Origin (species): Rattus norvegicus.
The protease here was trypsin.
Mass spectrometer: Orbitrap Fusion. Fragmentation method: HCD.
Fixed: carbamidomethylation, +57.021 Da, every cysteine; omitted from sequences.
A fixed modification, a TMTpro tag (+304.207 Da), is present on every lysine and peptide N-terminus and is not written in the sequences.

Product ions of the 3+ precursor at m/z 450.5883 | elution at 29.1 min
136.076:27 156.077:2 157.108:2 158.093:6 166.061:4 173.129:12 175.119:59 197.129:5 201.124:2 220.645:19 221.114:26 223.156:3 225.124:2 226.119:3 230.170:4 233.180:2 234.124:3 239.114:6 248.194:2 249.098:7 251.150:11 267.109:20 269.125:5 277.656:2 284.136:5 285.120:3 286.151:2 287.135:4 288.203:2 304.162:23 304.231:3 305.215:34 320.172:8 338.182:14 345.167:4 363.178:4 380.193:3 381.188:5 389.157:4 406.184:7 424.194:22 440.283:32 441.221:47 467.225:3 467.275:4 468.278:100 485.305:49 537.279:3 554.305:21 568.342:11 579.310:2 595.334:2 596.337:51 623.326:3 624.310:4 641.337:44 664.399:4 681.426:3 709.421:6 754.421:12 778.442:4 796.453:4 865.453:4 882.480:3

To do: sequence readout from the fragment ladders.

The precursor ion (m/z 450.5883, charge 3+) has a neutral mass of 1348.743 Da.

y series, read from the C-terminus, starting from water plus a proton (19.018):
y1 175.119: +156.101 = R
y2 304.162: +129.043 = E
y3 441.221: +137.059 = H
y4 554.305: +113.084 = L/I
y5 641.337: +87.032 = S
y6 754.421: +113.084 = L/I
y7 882.480: +128.059 = Q
From the last y ion up to MH+: 467.27 = Y with the terminal +304.21

Reading from the N-terminal end, the b series starts at a proton (1.007):
b1 468.278: +467.271 = Y with the terminal +304.21
b2 596.337: +128.059 = Q
b3 709.421: +113.084 = L/I
b4 796.453: +87.032 = S

Matched to YQLSIHER, 1348.742 Da calc. The masses do not tell L from I, so that choice is not read from the ladders.

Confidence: 0.99
Peak annotations: 468.278 = b1, 175.119 = y1, 596.337 = b2, 441.221 = y3, 641.337 = y5, 305.215 = cleaved tag, 440.283 = a1, 136.076 = imm(Y), 221.114 = y3++, 304.162 = y2, 424.194 = y3-NH3, 554.305 = y4, 267.109 = int. HE, 338.182 = int. SIH, 754.421 = y6, 173.129 = int. LS-CO, 568.342 = a2, 251.150 = int. IH, 320.172 = int. SIH-H2O, 249.098 = int. HE-H2O, 239.114 = int. HE-CO, 709.421 = b3, 158.093 = y1-NH3, 865.453 = y7-NH3, 287.135 = y2-NH3, 624.310 = y5-NH3, 778.442 = b4-H2O, 796.453 = b4, 467.225 = int. SIHE, 623.326 = y5-H2O, 223.156 = int. IH-CO, 537.279 = y4-NH3, 882.480 = y7, 380.193 = int. IHE, 681.426 = a3, 579.310 = b2-NH3, 286.151 = y2-H2O, 201.124 = int. LS, 157.108 = y1-H2O, 277.656 = y4++